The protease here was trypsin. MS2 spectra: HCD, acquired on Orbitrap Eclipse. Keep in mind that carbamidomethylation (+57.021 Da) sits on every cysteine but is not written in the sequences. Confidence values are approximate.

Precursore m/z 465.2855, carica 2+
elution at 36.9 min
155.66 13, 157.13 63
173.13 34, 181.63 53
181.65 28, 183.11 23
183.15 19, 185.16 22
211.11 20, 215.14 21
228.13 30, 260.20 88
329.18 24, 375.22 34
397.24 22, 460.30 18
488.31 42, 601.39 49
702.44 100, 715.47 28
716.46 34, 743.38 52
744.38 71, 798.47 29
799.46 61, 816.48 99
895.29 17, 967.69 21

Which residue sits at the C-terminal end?
K (lysine).

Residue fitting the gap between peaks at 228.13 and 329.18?
The two peaks differ by 101.05; this matches threonine (T), residue mass 101.05.

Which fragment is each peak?
260.20	y2+ +LK
375.22	y3+ +D
488.31	y4+ +I
601.39	y5+ +L
702.44	y6+ +T
816.48	y7+ +N
228.13	b2+ +IN
329.18	b3+ +T
798.47	y7-H2O+
799.46	y7-NH3+
211.11	b2-NH3+
215.14	internal TL

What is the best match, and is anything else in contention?
1. INTLIDLK (confident)

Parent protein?
SWR1-complex protein 4 (SWC4, P53201), residues 455 to 462.

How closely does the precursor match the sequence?
m/z (calc) = 465.2869; error = -3.1 ppm.

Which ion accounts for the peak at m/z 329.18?
The ion b3+ gives the peak at m/z 329.18; it corresponds to the first 3 residues (INT), charge 1+.